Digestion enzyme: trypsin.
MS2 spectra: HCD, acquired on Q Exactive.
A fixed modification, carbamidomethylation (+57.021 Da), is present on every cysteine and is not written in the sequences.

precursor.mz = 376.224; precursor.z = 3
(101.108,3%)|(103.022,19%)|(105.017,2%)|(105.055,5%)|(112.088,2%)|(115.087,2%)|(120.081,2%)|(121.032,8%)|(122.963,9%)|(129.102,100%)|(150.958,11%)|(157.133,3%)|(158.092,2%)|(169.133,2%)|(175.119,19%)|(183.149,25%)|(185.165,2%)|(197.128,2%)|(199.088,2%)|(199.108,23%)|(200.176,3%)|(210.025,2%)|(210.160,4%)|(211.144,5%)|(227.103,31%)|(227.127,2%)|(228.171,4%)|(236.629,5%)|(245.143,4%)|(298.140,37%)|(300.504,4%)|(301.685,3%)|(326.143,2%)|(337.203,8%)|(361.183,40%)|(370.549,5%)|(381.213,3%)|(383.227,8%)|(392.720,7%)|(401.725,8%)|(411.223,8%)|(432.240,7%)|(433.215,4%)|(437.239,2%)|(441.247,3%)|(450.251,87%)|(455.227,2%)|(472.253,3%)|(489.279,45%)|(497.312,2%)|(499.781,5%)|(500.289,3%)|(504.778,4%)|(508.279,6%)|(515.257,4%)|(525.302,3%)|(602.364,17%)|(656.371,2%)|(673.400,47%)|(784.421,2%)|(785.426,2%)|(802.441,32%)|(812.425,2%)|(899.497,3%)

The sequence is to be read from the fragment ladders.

With a charge of 3+, the precursor at m/z 376.224 amounts to 1125.650 Da as a neutral molecule.

y series, C-terminal residue first, counted from water plus a proton (19.018):
y1 175.119: +156.101 = R
y 361.183: +186.064 = a gap that could be W, or A + D, or E + G
y 489.279: +128.096 = K
y 602.364: +113.085 = L/I
y 673.400: +71.036 = A
y 802.441: +129.041 = E
y 899.497: +97.056 = P
Beyond the last y ion, up to the whole peptide (MH+): 227.16 = a gap that could be K + V

b series, N-terminal residue first, counted from a proton (1.007):
b2 228.171: +227.164 = a gap that could be K + V
b 525.302: +297.131 = a stretch of undetermined residues

What the steps support is [gap 227.164]PEALK[gap 186.064]R; they leave the rest open. L is written for L/I.

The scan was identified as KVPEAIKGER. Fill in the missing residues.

The gap of 227.164 is KV, calculated 227.163.
The gap of 186.064 is GE, calculated 186.064.
Calculated mass 1125.651 Da; observed 1125.650 Da.

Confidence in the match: secure, 99%
Explained peaks: 175.119 = y1; 361.183 = y3; 489.279 = y4; 245.143 = y4 2+; 602.364 = y5; 301.685 = y5 2+; 673.400 = y6; 337.203 = y6 2+; 802.441 = y7; 401.725 = y7 2+; 899.497 = y8; 450.251 = y8 2+; 300.504 = y8 3+; 499.781 = y9 2+; 228.171 = b2; 525.302 = b5; 158.092 = y1-NH3; 472.253 = y4-NH3; 236.629 = y4-NH3 2+; 656.371 = y6-NH3; 392.720 = y7-H2O 2+; 441.247 = y8-H2O 2+; 210.160 = b2-H2O; 211.144 = b2-NH3; 437.239 = b4-NH3; 508.279 = b5-NH3; 101.108 = a1; 200.176 = a2; 497.312 = a5; 370.549 = prec-NH3 3+; 169.133 = VP-CO internal; 197.128 = VP internal; 199.108 = PE-CO internal; 227.103 = PE internal; 298.140 = PEA internal; 411.223 = PEAI internal; 112.088 = imm R-NH3